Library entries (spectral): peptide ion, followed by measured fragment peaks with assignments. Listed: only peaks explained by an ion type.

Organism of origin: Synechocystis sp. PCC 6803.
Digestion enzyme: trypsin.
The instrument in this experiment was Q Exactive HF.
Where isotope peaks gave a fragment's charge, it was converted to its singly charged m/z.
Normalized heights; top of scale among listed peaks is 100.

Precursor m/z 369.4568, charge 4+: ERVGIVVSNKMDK
102.06 3 a1
112.09 2 R-NH3 immonium
129.10 34 y1-H2O
130.09 18 y1-NH3
143.12 7 internal-GI-CO
147.11 27 y1
159.11 6 internal-VS-CO
171.11 1 internal-GI
171.15 49 internal-VV-CO
187.11 5 internal-VS
199.14 12 internal-VV
202.08 3 internal-SN
243.14 2 internal-NK
244.13 3 y2-H2O
245.11 2 y2-NH3
262.14 19 y2
268.14 7 b2-H2O
269.12 8 b2-NH3
286.15 13 b2
313.20 2 internal-RVG
330.18 5 internal-SNK
367.21 5 b3-H2O
385.22 2 b3
393.18 11 y3
414.25 7 a4
424.23 35 b4-H2O
425.21 2 b4-NH3
442.24 72 b4
460.75 3 y8^2
461.22 5 internal-SNKM
489.21 2 internal-NKMD
521.27 10 y4
527.33 39 a5
537.31 23 b5-H2O
555.32 52 b5
618.29 2 y5-NH3
626.40 6 a6
635.32 15 y5
636.38 3 b6-H2O
654.39 6 b6
704.34 4 y6-H2O
705.32 2 y6-NH3
722.35 100 y6
803.41 1 y7-H2O
821.42 30 y7
Confidence: confident

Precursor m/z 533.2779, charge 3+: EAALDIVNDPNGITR
102.06 3 a1
173.09 6 a2
175.12 6 y1
183.08 3 b2-H2O
201.09 4 b2
272.12 5 b3
276.17 6 y2
300.15 16 internal-ALD
329.14 3 internal-VND
342.20 3 internal-LDI
367.20 6 b4-H2O
371.19 5 internal-AALD
385.21 2 b4
389.25 3 y3
446.27 14 y4
482.22 19 b5-H2O
500.23 17 b5
543.29 4 y5-NH3
560.31 13 y5
585.32 2 a6
595.31 2 b6-H2O
613.32 9 b6
639.36 1 y6-H2O
640.34 10 y6-NH3
657.37 100 y6
712.39 2 b7
772.39 8 y7
869.41 3 y8-NH3
886.44 21 y8
968.48 1 y9-NH3
985.50 2 y9
Confidence: confident

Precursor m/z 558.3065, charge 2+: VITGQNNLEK
101.07 2 Q immonium
129.10 19 y1-H2O
130.09 6 y1-NH3
131.08 2 internal-TG-CO
147.11 10 y1
159.08 2 internal-TG
185.16 100 a2
187.14 2 internal-IT-CO
213.16 26 b2
215.14 4 internal-IT
229.09 2 internal-NN
258.14 3 y2-H2O
276.15 3 y2
314.21 4 b3
389.24 2 y3
503.28 2 y4
549.30 1 prec-H2O^2
617.32 7 y5
728.35 2 y6-NH3
745.38 3 y6
802.40 20 y7
885.44 3 y8-H2O
886.43 5 y8-NH3
903.45 88 y8
1016.54 3 y9
Confidence: confident

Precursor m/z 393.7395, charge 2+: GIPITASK
129.10 21 y1-H2O
130.09 10 y1-NH3
143.12 70 a2
147.11 11 y1
171.11 11 b2
173.09 1 internal-TA
183.15 29 internal-IP-CO
211.14 11 internal-IP
216.13 3 y2-H2O
234.14 8 y2
299.68 2 y6-H2O^2
305.18 6 y3
312.19 5 internal-PIT
383.23 3 internal-PITA
388.22 3 y4-H2O
406.23 42 y4
470.26 3 internal-PITAS
501.30 1 y5-H2O
519.31 16 y5
598.35 2 y6-H2O
616.37 100 y6
Confidence: confident